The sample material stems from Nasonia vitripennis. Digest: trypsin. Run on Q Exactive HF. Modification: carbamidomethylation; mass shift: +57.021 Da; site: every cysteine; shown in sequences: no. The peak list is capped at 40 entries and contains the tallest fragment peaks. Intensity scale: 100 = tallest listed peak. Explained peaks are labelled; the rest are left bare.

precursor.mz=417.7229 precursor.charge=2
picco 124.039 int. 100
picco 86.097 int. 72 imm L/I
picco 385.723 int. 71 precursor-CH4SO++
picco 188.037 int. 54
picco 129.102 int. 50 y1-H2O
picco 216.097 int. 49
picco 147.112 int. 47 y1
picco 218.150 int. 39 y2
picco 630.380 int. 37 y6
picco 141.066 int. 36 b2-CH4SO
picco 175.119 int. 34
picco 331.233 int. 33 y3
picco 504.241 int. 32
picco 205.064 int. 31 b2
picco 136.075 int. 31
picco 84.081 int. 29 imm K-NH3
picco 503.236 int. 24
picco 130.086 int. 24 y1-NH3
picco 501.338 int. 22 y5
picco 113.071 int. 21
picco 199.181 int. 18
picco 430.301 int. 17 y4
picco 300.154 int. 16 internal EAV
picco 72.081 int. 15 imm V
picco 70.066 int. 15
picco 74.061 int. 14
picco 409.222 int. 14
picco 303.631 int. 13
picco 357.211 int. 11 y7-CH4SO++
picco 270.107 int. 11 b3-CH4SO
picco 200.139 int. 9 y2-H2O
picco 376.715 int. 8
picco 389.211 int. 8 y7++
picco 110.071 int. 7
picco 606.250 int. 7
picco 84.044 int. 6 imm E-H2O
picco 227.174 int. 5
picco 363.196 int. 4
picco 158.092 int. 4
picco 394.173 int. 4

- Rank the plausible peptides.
  - GM[Oxidation]EAVLAK, probability 99%

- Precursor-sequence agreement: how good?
  The m/z calculates to 417.7231, so the error is -0.5 ppm.

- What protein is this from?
  NADP-dependent oxidoreductase domain-containing protein (A0A7M6UVA9), residues 148 to 155.

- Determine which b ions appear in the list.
  b2.